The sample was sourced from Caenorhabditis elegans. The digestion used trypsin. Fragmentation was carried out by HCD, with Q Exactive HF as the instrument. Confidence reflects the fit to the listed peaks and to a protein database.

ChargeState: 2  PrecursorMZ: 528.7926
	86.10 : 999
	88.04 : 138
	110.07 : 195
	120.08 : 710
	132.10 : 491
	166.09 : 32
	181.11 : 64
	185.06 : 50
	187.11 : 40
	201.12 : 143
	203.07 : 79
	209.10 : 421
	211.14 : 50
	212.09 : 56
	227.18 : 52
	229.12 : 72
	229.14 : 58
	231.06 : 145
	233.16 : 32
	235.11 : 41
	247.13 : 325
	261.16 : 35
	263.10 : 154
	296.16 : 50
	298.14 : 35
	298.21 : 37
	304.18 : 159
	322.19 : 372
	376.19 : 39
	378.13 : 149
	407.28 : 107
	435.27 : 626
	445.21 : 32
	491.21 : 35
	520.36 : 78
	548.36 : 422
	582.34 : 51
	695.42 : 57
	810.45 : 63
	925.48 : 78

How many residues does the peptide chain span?
Its length is 9 residues.

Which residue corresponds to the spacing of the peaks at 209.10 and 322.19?
The step is 113.09; leucine or isoleucine (L/I) has residue mass 113.08 and matches it.

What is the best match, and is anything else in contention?
1. HALIIFDDL (99%)

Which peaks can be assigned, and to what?
86.10 immonium L/I
88.04 immonium D
110.07 immonium H
120.08 immonium F
132.10 y1
181.11 a2
203.07 internal DD-CO
209.10 b2
227.18 internal LI
229.12 y2-H2O
231.06 internal DD
233.16 internal IF-CO
235.11 internal FD-CO
247.13 y2
261.16 internal IF
263.10 internal FD
298.21 internal ALI
304.18 b3-H2O
322.19 b3
376.19 internal IFD
378.13 internal FDD
407.28 a4
435.27 b4
491.21 y4-H2O
520.36 a5
548.36 b5
695.42 b6
810.45 b7
925.48 b8